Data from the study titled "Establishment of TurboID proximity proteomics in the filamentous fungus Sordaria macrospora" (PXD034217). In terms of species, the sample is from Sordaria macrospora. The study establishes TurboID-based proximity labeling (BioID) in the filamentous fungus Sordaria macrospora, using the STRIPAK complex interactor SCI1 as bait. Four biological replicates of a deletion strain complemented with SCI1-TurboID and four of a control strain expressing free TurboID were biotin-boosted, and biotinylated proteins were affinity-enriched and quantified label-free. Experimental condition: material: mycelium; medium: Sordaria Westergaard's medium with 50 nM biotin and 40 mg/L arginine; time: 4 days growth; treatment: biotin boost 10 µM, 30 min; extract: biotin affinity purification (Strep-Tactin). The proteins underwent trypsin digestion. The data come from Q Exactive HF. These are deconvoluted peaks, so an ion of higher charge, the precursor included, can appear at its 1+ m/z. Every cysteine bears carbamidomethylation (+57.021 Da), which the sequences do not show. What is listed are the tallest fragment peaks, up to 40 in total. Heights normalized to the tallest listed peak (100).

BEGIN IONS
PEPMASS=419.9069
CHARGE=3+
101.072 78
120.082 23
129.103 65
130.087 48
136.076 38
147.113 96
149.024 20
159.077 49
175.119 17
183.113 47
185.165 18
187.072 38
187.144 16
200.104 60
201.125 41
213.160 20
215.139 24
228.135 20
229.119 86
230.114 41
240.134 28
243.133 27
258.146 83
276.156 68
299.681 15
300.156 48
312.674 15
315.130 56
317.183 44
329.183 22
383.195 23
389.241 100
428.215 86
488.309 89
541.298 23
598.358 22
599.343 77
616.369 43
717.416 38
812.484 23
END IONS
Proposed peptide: LDAQLTQVLEK [secure]
Modifications: none | Share of listed intensity explained: 86% | Cleavages seen: 9 of 10 | From protein: Biotin carboxylase (SMACR_09567, A0A8S8ZG96) | Protein positions: 850-860 | Organism: Sordaria macrospora | Neutral mass: 1256.699 Da | Order taken from the database: L1-D2
Annotated peaks:
- 101.072: imm Q
- 129.103: y1-H2O
- 130.087: y1-NH3
- 147.113: y1
- 159.077: internal-DA-CO
- 185.165: internal-VL-CO
- 187.072: internal-DA
- 187.144: internal-LT-CO
- 200.104: internal-AQ
- 201.125: a2
- 213.160: internal-VL
- 215.139: internal-LT
- 228.135: internal-QV
- 229.119: b2
- 230.114: internal-TQ
- 243.133: internal-LE
- 258.146: y2-H2O
- 276.156: y2
- 299.681: y5-H2O²⁺
- 300.156: b3
- 315.130: internal-DAQ
- 329.183: internal-TQV
- 389.241: y3
- 428.215: b4
- 488.309: y4
- 541.298: b5
- 598.358: y5-H2O
- 599.343: y5-NH3
- 616.369: y5
- 717.416: y6
- 812.484: y7-H2O